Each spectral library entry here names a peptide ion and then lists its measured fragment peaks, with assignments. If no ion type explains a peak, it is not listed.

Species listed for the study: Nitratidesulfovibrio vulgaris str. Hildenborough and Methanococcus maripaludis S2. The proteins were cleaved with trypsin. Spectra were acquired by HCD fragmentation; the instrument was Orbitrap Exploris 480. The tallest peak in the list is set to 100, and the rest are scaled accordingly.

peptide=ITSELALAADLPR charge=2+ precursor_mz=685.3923
- m/z 175.120; int 31; assignment y1+
- m/z 187.145; int 47; assignment a2+
- m/z 197.129; int 20; assignment b2-H2O+
- m/z 215.141; int 34; assignment b2+
- m/z 385.258; int 40; assignment y3+
- m/z 431.216; int 26; assignment b4+
- m/z 571.322; int 40; assignment y5+
- m/z 642.359; int 85; assignment y6+
- m/z 755.445; int 77; assignment y7+
- m/z 826.482; int 100; assignment y8+
- m/z 939.567; int 41; assignment y9+
- m/z 1155.639; int 55; assignment y11+
How sure: 99%

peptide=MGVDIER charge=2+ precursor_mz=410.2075
- m/z 104.053; int 48; assignment imm. M
- m/z 129.103; int 3; assignment internal GV-CO
- m/z 157.097; int 1; assignment internal GV
- m/z 161.075; int 5; assignment a2+
- m/z 175.120; int 11; assignment y1+
- m/z 189.070; int 19; assignment b2+
- m/z 272.125; int 2; assignment internal GVD
- m/z 287.136; int 3; assignment y2-NH3+
- m/z 288.139; int 3; assignment b3+
- m/z 304.163; int 4; assignment y2+
- m/z 400.219; int 1; assignment y3-NH3+
- m/z 403.166; int 1; assignment b4+
- m/z 417.247; int 21; assignment y3+
- m/z 515.243; int 2; assignment y4-NH3+
- m/z 532.275; int 40; assignment y4+
- m/z 631.344; int 20; assignment y5+
- m/z 671.341; int 2; assignment y6-NH3+
- m/z 688.365; int 100; assignment y6+
How sure: 99%

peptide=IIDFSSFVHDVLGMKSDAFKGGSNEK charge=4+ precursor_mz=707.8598
- m/z 120.081; int 10; assignment imm. F
- m/z 129.103; int 19; assignment y1-H2O+
- m/z 199.181; int 98; assignment a2+
- m/z 227.176; int 25; assignment b2+
- m/z 229.119; int 4; assignment internal ID
- m/z 235.109; int 21; assignment internal FS
- m/z 263.104; int 11; assignment internal DF
- m/z 342.204; int 14; assignment b3+
- m/z 570.270; int 5; assignment y11++
- m/z 591.277; int 18; assignment y6+
- m/z 634.322; int 7; assignment y12++
- m/z 640.651; int 6; assignment y18+++
- m/z 719.369; int 9; assignment y7+
- m/z 728.352; int 10; assignment y14++
- m/z 751.707; int 15; assignment y21+++
- m/z 780.722; int 25; assignment y22+++
- m/z 784.895; int 7; assignment y15++
- m/z 829.748; int 23; assignment y23+++
- m/z 834.433; int 7; assignment y16++
- m/z 866.443; int 6; assignment y8+
- m/z 868.085; int 100; assignment y24+++
- m/z 891.945; int 11; assignment y17++
- m/z 905.779; int 22; assignment y25+++
- m/z 937.479; int 6; assignment y9+
- m/z 960.472; int 37; assignment y18++
- m/z 1010.009; int 14; assignment y19++
- m/z 1052.511; int 6; assignment y10+
- m/z 1083.551; int 10; assignment y20++
- m/z 1127.062; int 7; assignment y21++
- m/z 1139.539; int 14; assignment y11+
- m/z 1170.577; int 13; assignment y22++
How sure: 99%